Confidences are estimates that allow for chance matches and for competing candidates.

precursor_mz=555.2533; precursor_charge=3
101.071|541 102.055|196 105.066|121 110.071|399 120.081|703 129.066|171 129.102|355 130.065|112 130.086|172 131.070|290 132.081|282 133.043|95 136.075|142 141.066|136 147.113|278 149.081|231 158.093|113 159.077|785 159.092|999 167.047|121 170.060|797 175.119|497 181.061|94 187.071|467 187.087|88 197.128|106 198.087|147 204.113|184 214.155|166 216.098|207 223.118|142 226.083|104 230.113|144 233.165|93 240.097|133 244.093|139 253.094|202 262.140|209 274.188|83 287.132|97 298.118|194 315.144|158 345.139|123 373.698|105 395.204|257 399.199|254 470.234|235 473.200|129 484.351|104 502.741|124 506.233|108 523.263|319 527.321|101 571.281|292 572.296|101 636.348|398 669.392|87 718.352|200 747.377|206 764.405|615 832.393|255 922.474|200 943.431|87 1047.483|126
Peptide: WQSSQSQNFTAHDK
Probability correct: 99%
Alternatives: none in contention
Chemical formula: C71H102N22O25
Calculated mass: 1662.7386 Da
Error: -0.3 ppm
Backbone bonds with an ion: 9 of 13
Source protein: Torsin-1A-interacting protein 1 (TOR1AIP1, Q5JTV8)
Location: 261-274
Ion assignments: 159.09 is immonium W | 120.08 is immonium F | 101.07 is immonium Q | 110.07 is immonium H | 129.10 is y1-18 | 571.28 is y5 | 147.11 is y1 | 832.39 is y7 | 399.20 is y3 | 470.23 is y4 | 262.14 is y2 | 718.35 is y6 | 298.12 is b2-17 | 130.09 is y1-17 | 315.14 is b2 | 1047.48 is y9 | 943.43 is y8-17

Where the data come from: Sample: Homo sapiens. The sample: run type: fraction series; strain: MHCC97H; material: cells; health: hepatocellular carcinoma; method: Q Exactive, data-dependent LC-MS/MS. Fragmentation method: HCD.